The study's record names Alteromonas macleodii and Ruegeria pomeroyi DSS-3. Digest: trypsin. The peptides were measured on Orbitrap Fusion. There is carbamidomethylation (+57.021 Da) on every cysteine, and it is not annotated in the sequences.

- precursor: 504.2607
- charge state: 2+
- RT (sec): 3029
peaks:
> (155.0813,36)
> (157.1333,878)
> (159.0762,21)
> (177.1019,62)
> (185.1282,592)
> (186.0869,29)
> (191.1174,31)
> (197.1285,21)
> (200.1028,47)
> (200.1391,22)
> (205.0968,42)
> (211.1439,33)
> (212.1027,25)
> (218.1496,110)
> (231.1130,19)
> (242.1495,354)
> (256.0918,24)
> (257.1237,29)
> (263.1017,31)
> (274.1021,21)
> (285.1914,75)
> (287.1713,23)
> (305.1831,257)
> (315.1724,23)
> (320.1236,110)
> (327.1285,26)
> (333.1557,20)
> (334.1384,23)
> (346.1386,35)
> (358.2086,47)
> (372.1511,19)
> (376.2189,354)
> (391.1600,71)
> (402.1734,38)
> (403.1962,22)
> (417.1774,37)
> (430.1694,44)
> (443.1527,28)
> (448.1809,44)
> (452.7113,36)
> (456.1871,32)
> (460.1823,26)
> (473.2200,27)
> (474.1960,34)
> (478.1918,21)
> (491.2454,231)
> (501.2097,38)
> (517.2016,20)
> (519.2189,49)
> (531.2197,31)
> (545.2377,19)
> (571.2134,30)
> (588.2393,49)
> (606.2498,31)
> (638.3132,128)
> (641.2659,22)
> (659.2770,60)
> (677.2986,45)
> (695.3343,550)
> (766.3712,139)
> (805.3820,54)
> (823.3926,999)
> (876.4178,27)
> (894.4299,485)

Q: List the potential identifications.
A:
1) LAGAGFDASAK: confident

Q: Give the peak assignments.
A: 218.1496 (y(2)), 305.1831 (y(3)), 376.2189 (y(4)), 491.2454 (y(5)), 638.3132 (y(6)), 695.3343 (y(7)), 766.3712 (y(8)), 823.3926 (y(9)), 894.4299 (y(10)), 185.1282 (b(2)), 242.1495 (b(3)), 200.1391 (y(2)-H2O), 287.1713 (y(3)-H2O), 358.2086 (y(4)-H2O), 805.3820 (y(9)-H2O), 403.1962 (y(9)-H2O^2), 876.4178 (y(10)-H2O), 157.1333 (a(2)), 159.0762 (AS internal), 177.1019 (GF-CO internal), 186.0869 (GAG internal), 200.1028 (AGA internal), 205.0968 (GF internal), 256.0918 (DAS-H2O internal), 257.1237 (AGAG internal), 263.1017 (FD internal), 274.1021 (DAS internal), 320.1236 (GFD internal), 333.1557 (GAGF internal), 334.1384 (FDA internal), 391.1600 (AGFD internal)

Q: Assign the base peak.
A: The identity of the m/z 823.3926 peak is y(9): the last 9 residues (GAGFDASAK), charge 1+.

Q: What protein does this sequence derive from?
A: Sterol carrier family protein (SPO1415, Q5LTJ9, Ruegeria pomeroyi), residues 16 to 26.